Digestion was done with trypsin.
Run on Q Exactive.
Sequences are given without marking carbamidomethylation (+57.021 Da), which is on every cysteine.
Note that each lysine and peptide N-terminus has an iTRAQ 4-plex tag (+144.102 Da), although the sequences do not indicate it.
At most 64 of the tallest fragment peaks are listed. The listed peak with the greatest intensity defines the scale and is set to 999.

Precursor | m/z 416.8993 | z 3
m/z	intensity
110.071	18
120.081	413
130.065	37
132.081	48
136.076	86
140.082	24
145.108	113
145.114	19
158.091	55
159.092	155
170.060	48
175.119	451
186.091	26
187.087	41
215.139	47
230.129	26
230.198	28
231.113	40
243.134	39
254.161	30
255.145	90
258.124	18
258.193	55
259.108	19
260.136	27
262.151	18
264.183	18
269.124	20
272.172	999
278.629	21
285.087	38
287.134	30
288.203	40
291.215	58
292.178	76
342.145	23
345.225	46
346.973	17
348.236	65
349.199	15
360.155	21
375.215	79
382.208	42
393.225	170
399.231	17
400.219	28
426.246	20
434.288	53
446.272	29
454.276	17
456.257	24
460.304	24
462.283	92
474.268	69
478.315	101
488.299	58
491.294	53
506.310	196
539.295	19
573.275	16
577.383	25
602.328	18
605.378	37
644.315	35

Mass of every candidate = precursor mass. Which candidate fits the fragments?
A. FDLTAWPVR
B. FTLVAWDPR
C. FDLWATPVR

Option B: FTLVAWDPR.

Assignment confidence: 99%
Fragment ions: 175.119: y1, 272.172: y2, 573.275: y4, 644.315: y5, 292.178: b1, 393.225: b2, 506.310: b3, 605.378: b4, 158.091: y1-NH3, 254.161: y2-H2O, 255.145: y2-NH3, 278.629: y4-NH3++, 375.215: b2-H2O, 488.299: b3-H2O, 264.183: a1, 478.315: a3, 577.383: a4, 215.139: TL internal, 230.129: AW-CO internal, 258.124: AW internal, 120.081: F immonium, 159.092: W immonium, 145.108: cleaved tag